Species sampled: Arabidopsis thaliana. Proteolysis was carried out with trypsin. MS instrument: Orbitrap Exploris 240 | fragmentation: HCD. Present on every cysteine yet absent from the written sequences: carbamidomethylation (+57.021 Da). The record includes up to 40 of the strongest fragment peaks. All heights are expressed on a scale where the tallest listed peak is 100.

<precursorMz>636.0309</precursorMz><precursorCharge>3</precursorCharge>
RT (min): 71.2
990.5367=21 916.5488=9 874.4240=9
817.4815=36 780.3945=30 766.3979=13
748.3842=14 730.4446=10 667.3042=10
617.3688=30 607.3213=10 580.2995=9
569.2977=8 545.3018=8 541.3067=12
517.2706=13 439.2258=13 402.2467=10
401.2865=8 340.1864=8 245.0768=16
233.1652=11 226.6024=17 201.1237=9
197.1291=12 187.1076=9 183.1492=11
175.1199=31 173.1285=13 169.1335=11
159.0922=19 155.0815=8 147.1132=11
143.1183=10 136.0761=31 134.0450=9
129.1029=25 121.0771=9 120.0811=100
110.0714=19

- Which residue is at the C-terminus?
  Arginine, i.e. R.

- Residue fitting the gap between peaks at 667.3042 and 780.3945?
  The separation is 113.0903, consistent with leucine or isoleucine (L/I) at residue mass 113.0841.

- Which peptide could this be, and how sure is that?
  LATEHDIPIVSLTDLIR - secure

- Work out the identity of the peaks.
  y1 at 175.12; y3 at 401.29; y5 at 617.37; y6 at 730.44; y7 at 817.48; y8 at 916.55; b6 at 667.30; b7 at 780.39; b8++ at 439.23; b9 at 990.54; b10++ at 545.30; imm H at 110.07